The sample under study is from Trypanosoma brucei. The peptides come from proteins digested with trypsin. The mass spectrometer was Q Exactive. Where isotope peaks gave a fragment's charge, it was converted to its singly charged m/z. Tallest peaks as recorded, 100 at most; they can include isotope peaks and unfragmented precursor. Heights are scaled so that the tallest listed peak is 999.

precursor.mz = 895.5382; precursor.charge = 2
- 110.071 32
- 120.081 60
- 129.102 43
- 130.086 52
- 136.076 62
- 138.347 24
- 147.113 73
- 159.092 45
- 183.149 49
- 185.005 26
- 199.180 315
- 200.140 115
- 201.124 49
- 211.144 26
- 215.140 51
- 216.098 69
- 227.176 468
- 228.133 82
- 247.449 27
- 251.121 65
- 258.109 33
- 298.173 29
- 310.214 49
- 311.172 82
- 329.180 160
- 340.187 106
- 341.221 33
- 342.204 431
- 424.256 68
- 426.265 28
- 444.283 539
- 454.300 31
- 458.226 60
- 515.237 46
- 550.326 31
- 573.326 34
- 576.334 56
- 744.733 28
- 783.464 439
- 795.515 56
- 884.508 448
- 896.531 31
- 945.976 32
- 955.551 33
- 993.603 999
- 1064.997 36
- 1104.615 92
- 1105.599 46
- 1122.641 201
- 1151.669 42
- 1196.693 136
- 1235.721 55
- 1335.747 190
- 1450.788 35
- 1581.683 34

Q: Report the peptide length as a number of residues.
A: It contains 16 residues.

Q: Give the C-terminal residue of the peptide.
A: K, lysine.

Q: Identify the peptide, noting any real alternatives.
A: LLINTLEPLPLEPTVK [confident]

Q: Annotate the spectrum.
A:
mz,ion
147.113,y(1)
444.283,y(4)
573.326,y(5)
783.464,y(7)
993.603,y(9)
1122.641,y(10)
1235.721,y(11)
227.176,b(2)
454.300,b(4)
129.102,y(1)-H2O
130.086,y(1)-NH3
426.265,y(4)-H2O
199.180,a(2)
183.149,int PL-CO
200.140,int IN-CO
201.124,int TV
211.144,int PL
215.140,int TL
216.098,int NT
228.133,int IN
311.172,int INT-H2O
329.180,int INT
340.187,int LEP
341.221,int LIN
458.226,int NTLE
550.326,int PLPLE

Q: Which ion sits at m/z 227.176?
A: The ion b(2) accounts for m/z 227.176: the first 2 residues (LL), charge 1+.

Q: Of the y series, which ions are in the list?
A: y1, y4, y5, y7, y9, y10 and y11.